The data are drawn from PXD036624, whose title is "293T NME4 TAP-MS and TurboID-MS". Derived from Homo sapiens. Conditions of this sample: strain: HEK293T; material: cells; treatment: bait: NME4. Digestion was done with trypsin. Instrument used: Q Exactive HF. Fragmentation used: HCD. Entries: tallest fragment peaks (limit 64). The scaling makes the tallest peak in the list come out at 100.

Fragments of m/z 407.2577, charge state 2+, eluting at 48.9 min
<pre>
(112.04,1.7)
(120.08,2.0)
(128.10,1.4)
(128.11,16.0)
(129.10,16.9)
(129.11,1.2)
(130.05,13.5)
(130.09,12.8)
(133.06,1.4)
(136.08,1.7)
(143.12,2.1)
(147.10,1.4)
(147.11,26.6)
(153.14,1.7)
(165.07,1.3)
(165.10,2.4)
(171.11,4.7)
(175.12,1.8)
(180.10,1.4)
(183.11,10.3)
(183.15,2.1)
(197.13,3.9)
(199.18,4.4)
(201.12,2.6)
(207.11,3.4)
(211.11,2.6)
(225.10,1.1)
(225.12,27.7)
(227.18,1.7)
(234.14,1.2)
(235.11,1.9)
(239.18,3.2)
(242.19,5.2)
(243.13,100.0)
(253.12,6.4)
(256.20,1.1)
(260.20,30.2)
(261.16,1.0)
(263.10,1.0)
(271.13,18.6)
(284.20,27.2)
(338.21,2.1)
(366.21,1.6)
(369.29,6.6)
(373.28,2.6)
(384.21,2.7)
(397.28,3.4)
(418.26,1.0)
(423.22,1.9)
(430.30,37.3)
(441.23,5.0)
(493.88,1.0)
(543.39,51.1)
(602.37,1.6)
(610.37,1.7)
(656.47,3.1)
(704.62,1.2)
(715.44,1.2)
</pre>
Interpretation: (ac)-DLLGIIK (80%); something unlisted (20%)
Observed mass: 812.501 Da
Matched peaks: [(129.10, "y1-H2O"), (130.05, "a1"), (130.09, "y1-NH3"), (143.12, "internal LG-CO"), (147.11, "y1"), (171.11, "internal LG"), (199.18, "internal LL-CO"), (227.18, "internal LL"), (242.19, "y2-H2O"), (243.13, "a2"), (253.12, "b2-H2O"), (260.20, "y2"), (271.13, "b2"), (284.20, "internal LLG"), (366.21, "b3-H2O"), (373.28, "y3"), (384.21, "b3"), (397.28, "internal LLGI"), (423.22, "b4-H2O"), (430.30, "y4"), (441.23, "b4"), (543.39, "y5"), (656.47, "y6")]